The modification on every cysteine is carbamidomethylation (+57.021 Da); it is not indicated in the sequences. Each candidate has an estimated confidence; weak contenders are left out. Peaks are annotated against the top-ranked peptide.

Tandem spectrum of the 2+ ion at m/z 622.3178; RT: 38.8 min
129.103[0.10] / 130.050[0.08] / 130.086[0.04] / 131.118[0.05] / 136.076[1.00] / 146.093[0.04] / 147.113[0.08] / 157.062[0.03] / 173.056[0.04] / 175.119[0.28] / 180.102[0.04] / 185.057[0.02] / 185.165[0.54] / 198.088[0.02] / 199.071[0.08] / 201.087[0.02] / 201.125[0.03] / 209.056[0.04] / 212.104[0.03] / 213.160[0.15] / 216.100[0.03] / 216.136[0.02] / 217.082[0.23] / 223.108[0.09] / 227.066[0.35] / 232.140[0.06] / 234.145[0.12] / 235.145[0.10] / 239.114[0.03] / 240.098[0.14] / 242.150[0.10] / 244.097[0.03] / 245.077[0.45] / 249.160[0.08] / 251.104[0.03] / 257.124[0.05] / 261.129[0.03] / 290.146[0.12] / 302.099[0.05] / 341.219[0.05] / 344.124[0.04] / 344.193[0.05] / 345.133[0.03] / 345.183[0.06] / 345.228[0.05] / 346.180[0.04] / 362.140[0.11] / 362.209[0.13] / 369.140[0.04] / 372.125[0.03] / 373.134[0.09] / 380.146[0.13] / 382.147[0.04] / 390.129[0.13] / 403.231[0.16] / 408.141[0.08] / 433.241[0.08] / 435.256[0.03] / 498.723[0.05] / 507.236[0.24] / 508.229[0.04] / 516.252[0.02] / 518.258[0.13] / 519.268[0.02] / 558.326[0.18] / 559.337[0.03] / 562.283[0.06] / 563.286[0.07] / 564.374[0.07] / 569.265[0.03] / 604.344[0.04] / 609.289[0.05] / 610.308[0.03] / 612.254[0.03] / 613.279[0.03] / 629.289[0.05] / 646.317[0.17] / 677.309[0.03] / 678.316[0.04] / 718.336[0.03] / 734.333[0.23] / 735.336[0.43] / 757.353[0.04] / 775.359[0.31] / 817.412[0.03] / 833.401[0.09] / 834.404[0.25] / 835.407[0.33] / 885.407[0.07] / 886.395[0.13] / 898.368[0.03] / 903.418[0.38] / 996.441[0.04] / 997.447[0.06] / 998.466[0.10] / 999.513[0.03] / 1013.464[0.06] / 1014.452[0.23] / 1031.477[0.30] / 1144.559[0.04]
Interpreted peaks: 175.119 is y1, 290.146 is y2, 403.231 is y3, 518.258 is y4, 646.317 is y5, 775.359 is y6, 903.418 is y7, 1031.477 is y8, 1144.559 is y9, 213.160 is b2, 341.219 is b3, 629.289 is y5-NH3, 757.353 is y6-H2O, 885.407 is y7-H2O, 886.395 is y7-NH3, 1013.464 is y8-H2O, 1014.452 is y8-NH3, 507.236 is y8-H2O 2+, 185.165 is a2, 373.134 is internal-EQD
Interpretation: VLQQEQDIDR
Conf.: 0.99
Modified residues: none | Molecular formula: C51H86N16O20 | Theoretical neutral mass: 1242.6204 Da | Explained intensity: 33% | Cleavages seen: 9 of 9 | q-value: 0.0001 | Measured neutral mass: 1242.621 Da

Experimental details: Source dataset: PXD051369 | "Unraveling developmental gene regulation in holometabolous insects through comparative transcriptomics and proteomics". The sample material stems from Bombyx mori. Cryo-milled whole animals lysed in LDS/DTT, short NuPAGE gel run, in-gel trypsin digestion, C18 StageTips; 50 cm C18 nanoLC, Orbitrap Exploris 480, positive mode, top-20 DDA; MaxQuant LFQ. Sample conditions: material: whole animal; time: egg, freshly laid (white); stage: egg. Proteins were proteolysed with trypsin. Note that the data were acquired on Orbitrap Exploris 480 with HCD fragmentation.